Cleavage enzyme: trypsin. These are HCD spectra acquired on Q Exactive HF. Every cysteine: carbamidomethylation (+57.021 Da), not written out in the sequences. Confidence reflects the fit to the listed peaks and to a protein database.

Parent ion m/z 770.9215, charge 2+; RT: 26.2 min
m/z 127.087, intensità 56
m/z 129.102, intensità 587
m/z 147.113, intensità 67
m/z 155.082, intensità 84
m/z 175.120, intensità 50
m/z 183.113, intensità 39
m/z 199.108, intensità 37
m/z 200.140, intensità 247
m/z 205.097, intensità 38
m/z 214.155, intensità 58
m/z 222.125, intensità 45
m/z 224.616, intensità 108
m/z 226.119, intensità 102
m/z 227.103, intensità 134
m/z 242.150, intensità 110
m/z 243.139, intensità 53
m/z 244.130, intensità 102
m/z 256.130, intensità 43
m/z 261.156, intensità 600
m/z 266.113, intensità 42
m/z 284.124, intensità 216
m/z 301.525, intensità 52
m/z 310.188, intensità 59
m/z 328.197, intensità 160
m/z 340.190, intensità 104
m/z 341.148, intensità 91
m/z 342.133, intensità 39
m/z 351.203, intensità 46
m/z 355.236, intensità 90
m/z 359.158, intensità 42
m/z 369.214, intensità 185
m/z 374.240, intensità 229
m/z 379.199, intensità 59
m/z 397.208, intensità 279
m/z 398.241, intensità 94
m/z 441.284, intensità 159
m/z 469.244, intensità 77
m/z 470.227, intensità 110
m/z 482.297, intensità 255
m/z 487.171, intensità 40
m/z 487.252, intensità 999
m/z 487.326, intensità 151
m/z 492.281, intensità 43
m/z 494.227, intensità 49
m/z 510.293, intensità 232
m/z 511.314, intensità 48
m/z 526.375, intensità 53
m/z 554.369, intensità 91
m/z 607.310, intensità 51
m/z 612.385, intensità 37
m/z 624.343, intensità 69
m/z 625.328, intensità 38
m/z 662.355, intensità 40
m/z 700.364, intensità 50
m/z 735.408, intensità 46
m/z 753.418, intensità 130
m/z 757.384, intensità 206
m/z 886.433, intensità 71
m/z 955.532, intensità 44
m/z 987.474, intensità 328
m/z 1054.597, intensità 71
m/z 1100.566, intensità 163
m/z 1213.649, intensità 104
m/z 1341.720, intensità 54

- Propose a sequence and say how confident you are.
  AKQLITEGGGVPENK
How sure: 99%
Other candidates: none found

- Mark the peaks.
  129.10  y1-H2O
147.11  y1
183.11  b2-NH3
199.11  PE-CO internal
200.14  b2
214.16  QL-CO internal
227.10  PE internal
242.15  QL internal
244.13  y2-NH3
261.16  y2
310.19  b3-H2O
328.20  b3
341.15  PEN internal
355.24  QLI internal
379.20  y8++
441.28  b4
469.24  y4-H2O
470.23  y4-NH3
487.25  y4
526.38  a5
554.37  b5
625.33  y6-H2O
662.36  y13-H2O++
700.36  y7
735.41  y14++
757.38  y8
886.43  y9
955.53  b10
987.47  y10
1054.60  b11
1100.57  y11
1213.65  y12
1341.72  y13

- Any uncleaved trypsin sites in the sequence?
  The missed-cleavage count is 1, with no cut after K2.

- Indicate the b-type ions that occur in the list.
  b2, b3, b4, b5, b10 and b11.